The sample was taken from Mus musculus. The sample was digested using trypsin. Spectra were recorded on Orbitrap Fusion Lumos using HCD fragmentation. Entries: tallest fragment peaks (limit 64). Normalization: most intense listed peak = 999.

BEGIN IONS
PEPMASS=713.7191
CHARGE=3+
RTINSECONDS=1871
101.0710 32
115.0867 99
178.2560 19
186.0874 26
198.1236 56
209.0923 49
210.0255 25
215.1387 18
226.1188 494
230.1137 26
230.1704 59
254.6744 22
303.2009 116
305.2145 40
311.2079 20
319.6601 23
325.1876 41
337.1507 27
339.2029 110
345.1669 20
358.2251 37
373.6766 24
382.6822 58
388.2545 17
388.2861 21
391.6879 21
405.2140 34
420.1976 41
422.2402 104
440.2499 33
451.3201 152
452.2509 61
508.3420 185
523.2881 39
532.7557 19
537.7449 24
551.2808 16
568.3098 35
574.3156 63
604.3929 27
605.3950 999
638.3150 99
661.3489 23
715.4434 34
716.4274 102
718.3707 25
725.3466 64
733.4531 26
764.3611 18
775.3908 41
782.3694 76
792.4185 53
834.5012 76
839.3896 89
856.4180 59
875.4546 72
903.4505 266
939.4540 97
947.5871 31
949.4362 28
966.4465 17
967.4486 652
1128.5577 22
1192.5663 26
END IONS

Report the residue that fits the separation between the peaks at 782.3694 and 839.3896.
The gap equals 57.0202 and corresponds to glycine (G), which has a residue mass of 57.0215.

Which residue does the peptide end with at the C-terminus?
Lysine [K].

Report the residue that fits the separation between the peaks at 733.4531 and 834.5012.
Gap 101.0481: threonine (T), residue mass 101.0477.

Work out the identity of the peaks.
101.0710 [Q immonium], 186.0874 [internal-GQ], 198.1236 [internal-QP-CO], 215.1387 [internal-LT], 226.1188 [internal-QP], 230.1137 [internal-TQ], 254.6744 [y2 2+], 303.2009 [y3 2+], 305.2145 [cleaved tag], 339.2029 [internal-PQL], 440.2499 [internal-PQLT], 451.3201 [y1], 452.2509 [b1], 508.3420 [y2], 523.2881 [b2], 568.3098 [internal-PQLTQ], 574.3156 [b3-CH4SO], 605.3950 [y3], 638.3150 [b3], 661.3489 [b4-CH4SO], 715.4434 [y4-H2O], 716.4274 [y4-NH3], 718.3707 [b5-CH4SO], 725.3466 [b4], 733.4531 [y4], 764.3611 [b5-H2O], 775.3908 [b6-CH4SO], 782.3694 [b5], 834.5012 [y5], 839.3896 [b6], 903.4505 [b7-CH4SO], 939.4540 [a7], 947.5871 [y6], 949.4362 [b7-H2O], 967.4486 [b7], 1128.5577 [b9-CH4SO], 1192.5663 [b9]

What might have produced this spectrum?
1) [TMTpro]-M[Oxidation]ADSGGQPQLTQPGK[TMTpro] 99%

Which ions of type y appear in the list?
y1, y2, y3, y4, y5 and y6.

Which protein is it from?
Protein NDRG2 (Ndrg2, Q9QYG0), residues 288 to 302.